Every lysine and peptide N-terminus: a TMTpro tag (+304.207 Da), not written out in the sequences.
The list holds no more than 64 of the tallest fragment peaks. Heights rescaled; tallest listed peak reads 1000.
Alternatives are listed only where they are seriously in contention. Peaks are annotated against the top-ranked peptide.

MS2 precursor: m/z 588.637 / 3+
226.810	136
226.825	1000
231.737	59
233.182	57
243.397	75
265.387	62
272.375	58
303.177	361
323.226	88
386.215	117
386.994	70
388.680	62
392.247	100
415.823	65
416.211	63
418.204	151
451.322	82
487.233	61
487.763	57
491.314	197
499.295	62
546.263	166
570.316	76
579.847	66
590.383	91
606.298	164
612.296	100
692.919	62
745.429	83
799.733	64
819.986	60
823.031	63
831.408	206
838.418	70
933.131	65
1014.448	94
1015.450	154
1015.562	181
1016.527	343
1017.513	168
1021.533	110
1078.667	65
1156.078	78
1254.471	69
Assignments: 831.41 = y7 | 491.31 = b2 | 606.30 = y5 | 386.22 = y3 | 392.25 = b1 | 590.38 = b3 | 416.21 = y7++
Suggested sequence: SVVNNDPQGYPNR
Probability correct: 99%
Close rivals: none close
Theoretical neutral mass: 1762.8923 Da | Intensity explained: 17% | Cleavages seen: 6 of 12 | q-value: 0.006 | Order not fixed by the main ion series: N4-D6, P7-Q8, G9-Y10, P11-R13

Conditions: The peptides result from digestion with trypsin. Measurements were performed with Orbitrap Fusion Lumos as the instrument.